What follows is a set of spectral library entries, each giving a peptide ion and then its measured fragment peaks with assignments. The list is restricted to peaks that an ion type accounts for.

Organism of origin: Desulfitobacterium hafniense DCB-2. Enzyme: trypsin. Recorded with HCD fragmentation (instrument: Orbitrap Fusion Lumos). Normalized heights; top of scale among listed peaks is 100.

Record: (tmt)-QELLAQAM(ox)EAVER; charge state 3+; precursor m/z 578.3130
101.072 6 immonium Q
175.121 20 y1
200.105 9 int(AQ)
230.172 6 intact tag
287.138 5 y2-NH3
304.165 8 y2
330.237 3 a1
358.233 15 b1
403.234 9 y3
459.281 9 a2
474.272 24 y4
487.277 89 b2
572.366 12 a3
585.304 6 y5-H2O
600.361 100 b3
603.315 25 y5
685.451 7 a4
686.353 25 y6-CH4SO
713.446 67 b4
750.352 9 y6
757.390 38 y7-CH4SO
784.484 28 b5
821.389 11 y7
885.450 13 y8-CH4SO
912.544 7 b6
949.449 3 y8
956.488 11 y9-CH4SO
Est. probability: 0.99

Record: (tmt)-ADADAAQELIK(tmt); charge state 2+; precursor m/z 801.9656
230.172 100 intact tag
258.110 11 int(QE)
273.214 13 a1
301.210 18 b1
329.147 6 int(AQE)
376.279 69 y1
416.238 52 b2
487.275 7 b3
489.363 23 y2
602.303 77 b4
602.448 15 y3
645.346 6 a5
673.340 35 b5
716.381 10 a6
731.492 9 y4
744.377 35 b6
842.525 6 y5-NH3
844.442 7 a7
859.549 7 y5
872.436 34 b7
930.585 9 y6
973.483 8 a8
1001.479 56 b8
1001.624 20 y7
1114.564 29 b9
1116.651 7 y8
1187.691 9 y9
1227.647 10 b10
Est. probability: 0.99

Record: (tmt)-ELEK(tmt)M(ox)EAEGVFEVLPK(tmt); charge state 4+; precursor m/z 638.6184
102.056 3 immonium E
120.082 19 immonium F
230.172 18 intact tag
237.170 15 y2++
249.125 3 int(FE-CO)
277.120 8 int(FE)
359.216 4 b1
376.279 32 y1
473.333 100 y2
479.807 5 b4++
553.325 3 b5++
586.418 8 y3
601.344 3 b3
617.846 9 b6++
653.365 6 b7++
717.887 11 b8++
746.398 41 b9++
795.933 31 b10++
869.468 12 b11++
933.989 22 b12++
Est. probability: 0.99

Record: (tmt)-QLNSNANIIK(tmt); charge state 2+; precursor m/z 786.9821
186.088 6 int(NA)
202.083 6 int(NS)
230.172 100 intact tag
330.236 40 a1
358.231 77 b1
376.278 53 y1
387.165 7 int(NSNA)
443.321 11 a2
471.316 29 b2
489.363 34 y2
557.365 6 a3
585.360 30 b3
602.448 12 y3
644.398 8 a4
672.393 15 b4
716.492 13 y4
778.470 9 precursor-NH3++
829.479 9 a6
857.474 24 b6
901.573 6 y6
943.522 10 a7
954.491 15 b7-NH3
971.517 58 b7
988.605 7 y7
1056.607 9 a8
1084.602 19 b8
1102.649 8 y8
1197.688 8 b9
1215.730 8 y9
Est. probability: 0.99

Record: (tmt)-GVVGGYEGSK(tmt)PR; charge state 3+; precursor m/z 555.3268
136.077 73 immonium Y
175.120 23 y1
230.172 100 intact tag
255.147 34 y2-NH3
272.174 36 y2
287.194 30 b1
358.268 36 a2
386.263 60 b2
387.248 47 y5++
485.332 30 b3
502.323 16 int(GSK(tmt))
542.354 30 b4
590.324 17 y9++
599.376 85 b5
639.858 25 y10++
640.360 29 y10++ iso1
734.445 26 a6
756.463 17 y5-NH3
762.440 30 b6
773.489 29 y5
891.485 20 b7
902.532 17 y6
1122.613 17 y8
1162.616 13 y9-NH3
1179.640 61 y9
1278.704 20 y10
1279.709 21 y10 iso1
Est. probability: 0.99

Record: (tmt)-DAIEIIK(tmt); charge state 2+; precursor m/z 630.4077
157.135 3 int(AI-CO)
185.130 3 int(AI)
215.141 2 int(IE-CO)
230.172 48 intact tag
243.136 4 int(IE)
314.174 5 int(AIE)
345.200 51 b1
376.279 44 y1
388.243 23 a2
416.238 51 b2
427.259 2 int(AIEI)
489.364 33 y2
501.328 15 a3
529.323 38 b3
602.450 25 y3
621.403 4 precursor-H2O++
658.367 100 b4
713.483 4 y4-H2O
731.493 29 y4
743.457 9 a5
771.452 49 b5
844.578 13 y5
856.542 3 a6
884.537 22 b6
915.616 19 y6
Est. probability: 0.99